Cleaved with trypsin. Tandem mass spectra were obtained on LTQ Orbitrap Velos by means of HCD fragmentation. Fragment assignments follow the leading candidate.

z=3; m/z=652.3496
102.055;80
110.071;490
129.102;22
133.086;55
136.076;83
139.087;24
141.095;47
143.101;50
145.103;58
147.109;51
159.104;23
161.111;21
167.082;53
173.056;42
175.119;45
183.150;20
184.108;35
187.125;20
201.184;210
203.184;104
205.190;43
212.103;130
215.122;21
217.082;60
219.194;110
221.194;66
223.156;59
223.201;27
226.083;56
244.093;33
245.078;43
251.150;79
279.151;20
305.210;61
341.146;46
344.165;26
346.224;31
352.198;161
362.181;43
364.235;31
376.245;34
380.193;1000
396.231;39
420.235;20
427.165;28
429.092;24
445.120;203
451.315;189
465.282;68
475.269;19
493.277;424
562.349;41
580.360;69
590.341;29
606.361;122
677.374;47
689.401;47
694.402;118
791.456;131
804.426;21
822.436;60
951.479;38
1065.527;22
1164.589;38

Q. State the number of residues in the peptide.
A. Residue count: 14.

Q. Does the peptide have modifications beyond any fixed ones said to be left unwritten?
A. Yes, it carries acetylation on the N-terminus and an iTRAQ 8-plex tag on K14.

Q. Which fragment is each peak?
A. 451.32 [y_1] | 580.36 [y_2] | 694.40 [y_3] | 791.46 [y_4] | 396.23 [y_4²⁺] | 380.19 [b_3] | 493.28 [b_4] | 606.36 [b_5] | 822.44 [b_7] | 951.48 [b_8] | 1065.53 [b_9] | 1164.59 [b_10] | 562.35 [y_2-H2O] | 677.37 [y_3-NH3] | 362.18 [b_3-H2O] | 475.27 [b_4-H2O] | 689.40 [b_6-H2O] | 804.43 [b_7-H2O] | 102.06 [a_1] | 352.20 [a_3] | 465.28 [a_4] | 184.11 [internal-PN-CO] | 212.10 [internal-PN] | 217.08 [internal-TD] | 223.16 [internal-LH-CO] | 226.08 [internal-EN-H2O] | 244.09 [internal-EN] | 245.08 [internal-DE] | 251.15 [internal-LH] | 341.15 [internal-PNE] | 364.24 [internal-LHI] | 110.07 [imm. H] | 305.21 [intact tag]

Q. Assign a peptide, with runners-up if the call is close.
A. (+42.01)-SLHILTDENVPNEK(+304.21) (high)

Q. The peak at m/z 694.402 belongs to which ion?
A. m/z 694.402 is assigned as y_3, that is, the last 3 residues (NEK), charge 1+.

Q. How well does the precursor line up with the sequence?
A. The error is -2.3 ppm relative to the theoretical m/z of 652.3511.

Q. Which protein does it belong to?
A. Transforming, acidic coiled-coil containing protein 3, isoform CRA_a (Tacc3, A6IK54, Rattus norvegicus), residues 2 to 15.

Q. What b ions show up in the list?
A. b3, b4, b5, b7, b8, b9 and b10.